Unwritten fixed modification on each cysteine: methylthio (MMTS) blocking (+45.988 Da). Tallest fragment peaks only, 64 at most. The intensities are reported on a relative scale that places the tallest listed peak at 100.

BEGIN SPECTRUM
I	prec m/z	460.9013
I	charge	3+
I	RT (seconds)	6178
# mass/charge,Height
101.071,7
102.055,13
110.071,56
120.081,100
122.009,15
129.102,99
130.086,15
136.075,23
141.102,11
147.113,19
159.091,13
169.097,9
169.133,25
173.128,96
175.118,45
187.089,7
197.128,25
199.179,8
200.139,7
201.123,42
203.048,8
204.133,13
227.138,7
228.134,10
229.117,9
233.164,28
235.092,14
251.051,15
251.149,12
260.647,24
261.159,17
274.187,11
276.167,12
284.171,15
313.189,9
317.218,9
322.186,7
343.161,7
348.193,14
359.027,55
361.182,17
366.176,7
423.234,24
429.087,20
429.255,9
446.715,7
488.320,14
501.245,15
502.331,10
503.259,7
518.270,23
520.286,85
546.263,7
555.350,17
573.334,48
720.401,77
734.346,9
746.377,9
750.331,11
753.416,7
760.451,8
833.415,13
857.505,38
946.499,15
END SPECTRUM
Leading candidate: KQNFLDDPFTR
P(correct): 99%
Molecular formula: C62H93N17O19
Precursor mass error: -0.9 ppm
Matched intensity: 25%
Backbone bonds with an ion: 6 of 10
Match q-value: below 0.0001
Protein: Choline-phosphate cytidylyltransferase (PCT1, P13259)
Residues: 329-339
Taxon: Saccharomyces cerevisiae
Measured neutral mass: 1379.682 Da
Stretches of unproven order: K1-F4, L5-D6
Ion assignments: 175.118 -> y1 | 276.167 -> y2 | 423.234 -> y3 | 520.286 -> y4 | 260.647 -> y4++ | 518.270 -> b4 | 746.377 -> b6 | 503.259 -> y4-NH3 | 120.081 -> b2-H2O++ | 501.245 -> b4-NH3 | 101.071 -> immonium Q

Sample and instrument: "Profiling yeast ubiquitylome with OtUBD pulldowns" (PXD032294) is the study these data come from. The sample derives from Saccharomyces cerevisiae. The sample: material: whole cell lysate, affinity pulldown eluate; medium: YPD; time: mid-exponential phase. The protease here was trypsin. Instrument of acquisition: Q Exactive.